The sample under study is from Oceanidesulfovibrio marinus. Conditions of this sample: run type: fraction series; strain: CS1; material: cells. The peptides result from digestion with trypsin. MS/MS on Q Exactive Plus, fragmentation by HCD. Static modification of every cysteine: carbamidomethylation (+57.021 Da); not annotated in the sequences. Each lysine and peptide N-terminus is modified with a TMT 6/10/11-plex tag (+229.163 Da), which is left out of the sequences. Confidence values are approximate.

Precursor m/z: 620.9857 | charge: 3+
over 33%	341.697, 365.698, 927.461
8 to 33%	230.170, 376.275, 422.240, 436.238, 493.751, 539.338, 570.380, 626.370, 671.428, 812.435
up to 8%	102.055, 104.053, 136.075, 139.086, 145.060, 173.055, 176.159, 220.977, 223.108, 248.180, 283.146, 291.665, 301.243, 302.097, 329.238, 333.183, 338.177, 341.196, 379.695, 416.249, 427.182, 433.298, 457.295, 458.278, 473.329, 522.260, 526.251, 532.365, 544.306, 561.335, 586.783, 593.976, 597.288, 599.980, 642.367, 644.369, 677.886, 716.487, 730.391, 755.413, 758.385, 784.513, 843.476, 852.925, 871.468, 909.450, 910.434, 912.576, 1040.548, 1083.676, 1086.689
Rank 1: WQMM[Oxidation]INGESYK
Confidence: moderate, 80%
Competing matches: WQM[Oxidation]MINGESYK - very weak, 20%
These differ only in where the modification sits.
Protein match: Adenylyl-sulfate reductase subunit alpha (DQK91_00230, A0A6P1ZPA3) | Protein's organism: Oceanidesulfovibrio marinus | Observed mass: 1859.935 Da
Assignments (first sequence): imm(E) at 102.055, imm(M) at 104.053, imm(Y) at 136.075, cleaved tag at 230.170, y1 at 376.275, b1 at 416.249, y2 at 539.338, b2 at 544.306, y3 at 626.370, y4 at 755.413, b4-CH4SO at 758.385, y5 at 812.435, b5-CH4SO at 871.468, y6-NH3 at 909.450
Probable second peptide in the scan: VQLTPPK (2+, m/z 620.91): b2 at 457.295, y2 at 473.329, b3 at 570.380, b4 at 671.428, y5 at 784.513, y6 at 912.576